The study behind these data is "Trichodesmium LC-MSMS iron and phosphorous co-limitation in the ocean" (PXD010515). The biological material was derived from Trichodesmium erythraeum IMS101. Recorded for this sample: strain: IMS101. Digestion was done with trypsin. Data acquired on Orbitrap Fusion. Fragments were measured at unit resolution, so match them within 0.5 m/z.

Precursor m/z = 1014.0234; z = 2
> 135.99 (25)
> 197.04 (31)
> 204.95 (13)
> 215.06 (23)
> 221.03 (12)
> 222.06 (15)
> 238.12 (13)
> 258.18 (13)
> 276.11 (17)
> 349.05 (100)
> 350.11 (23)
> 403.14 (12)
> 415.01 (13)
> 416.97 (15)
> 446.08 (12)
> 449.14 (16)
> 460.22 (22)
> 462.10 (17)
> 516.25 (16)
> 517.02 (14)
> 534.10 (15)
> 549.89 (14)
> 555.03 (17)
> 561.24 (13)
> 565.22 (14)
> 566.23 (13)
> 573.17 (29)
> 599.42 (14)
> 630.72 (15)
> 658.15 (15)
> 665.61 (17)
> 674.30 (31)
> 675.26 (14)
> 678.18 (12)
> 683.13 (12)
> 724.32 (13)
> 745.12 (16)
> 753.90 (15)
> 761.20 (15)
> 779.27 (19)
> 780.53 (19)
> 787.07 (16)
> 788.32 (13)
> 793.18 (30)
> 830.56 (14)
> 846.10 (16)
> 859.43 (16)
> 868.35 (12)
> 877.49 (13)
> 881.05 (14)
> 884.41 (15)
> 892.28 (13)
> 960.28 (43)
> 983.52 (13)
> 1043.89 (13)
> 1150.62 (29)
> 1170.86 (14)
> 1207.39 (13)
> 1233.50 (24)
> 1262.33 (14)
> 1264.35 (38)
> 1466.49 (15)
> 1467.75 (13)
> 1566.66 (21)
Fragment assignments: {"276.11": "y2", "460.22": "y4", "573.17": "y5", "674.30": "y6", "1150.62": "y10", "1264.35": "y11", "221.03": "b2", "349.05": "b3", "462.10": "b4", "561.24": "b5", "658.15": "b6-H2O", "350.11": "b3 M+1", "675.26": "y6 M+1"}
Candidates, best first:
#1 YGQIVDSNEYALTIALEK, high, 99%
Mods: none | Chemical formula: C91H143N21O31 | Calculated mass: 2026.0259 Da | Error: +3.1 ppm | Share of listed intensity explained: 30% | Protein's organism: Trichodesmium erythraeum | Order taken from the database: Y1-G2, D6-S7, E9-L12, A15-L16, E17-K18